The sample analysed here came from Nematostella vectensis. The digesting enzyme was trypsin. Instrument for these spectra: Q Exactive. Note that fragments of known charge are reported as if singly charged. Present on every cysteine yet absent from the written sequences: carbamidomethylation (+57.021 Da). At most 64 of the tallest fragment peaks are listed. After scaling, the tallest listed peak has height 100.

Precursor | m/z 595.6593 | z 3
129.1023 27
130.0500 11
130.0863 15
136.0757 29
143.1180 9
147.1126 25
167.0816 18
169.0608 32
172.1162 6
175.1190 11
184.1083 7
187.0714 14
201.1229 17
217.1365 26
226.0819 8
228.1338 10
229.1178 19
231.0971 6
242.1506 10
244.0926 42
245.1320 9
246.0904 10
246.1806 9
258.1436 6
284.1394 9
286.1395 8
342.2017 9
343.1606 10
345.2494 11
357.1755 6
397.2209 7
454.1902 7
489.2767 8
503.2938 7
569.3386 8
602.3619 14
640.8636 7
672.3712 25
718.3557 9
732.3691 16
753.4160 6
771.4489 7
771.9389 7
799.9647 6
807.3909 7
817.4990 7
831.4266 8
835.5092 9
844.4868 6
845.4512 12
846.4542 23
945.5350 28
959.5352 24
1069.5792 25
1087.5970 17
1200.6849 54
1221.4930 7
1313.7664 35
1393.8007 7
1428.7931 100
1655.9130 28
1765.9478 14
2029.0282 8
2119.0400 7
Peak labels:
m/z 147.1126: y1
m/z 246.1806: y2
m/z 345.2494: y3
m/z 718.3557: y6
m/z 846.4542: y7
m/z 959.5352: y8
m/z 1087.5970: y9
m/z 1200.6849: y10
m/z 1313.7664: y11
m/z 1428.7931: y12
m/z 771.4489: y13++
m/z 1655.9130: y15
m/z 130.0500: b1
m/z 187.0714: b2
m/z 244.0926: b3
m/z 357.1755: b4
m/z 129.1023: y1-H2O
m/z 130.0863: y1-NH3
m/z 1069.5792: y9-H2O
m/z 169.0608: b2-H2O
m/z 226.0819: b3-H2O
m/z 454.1902: b5-H2O
m/z 201.1229: int(LD-CO)
m/z 228.1338: int(GGL)
m/z 229.1178: int(LD)
m/z 242.1506: int(LQ)
m/z 258.1436: int(KE)
m/z 286.1395: int(GLD)
m/z 342.2017: int(LDI)
m/z 343.1606: int(GGLD)
Candidate: [Acetyl]-SGGLDILQLKEEDVVK
Posterior probability: 99%
Alternative assignments: none
Modified residues: acetylation on the N-terminus
Calculated mass: 1783.9567 Da
Precursor mass error: -0.4 ppm
Matched intensity: 63%
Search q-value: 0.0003
Protein match: Small ribosomal subunit protein uS2 (v1g198553, A7RKS5)
Position in protein: 2-17
Measured neutral mass: 1783.956 Da
Residues the ladder does not order: E11-D13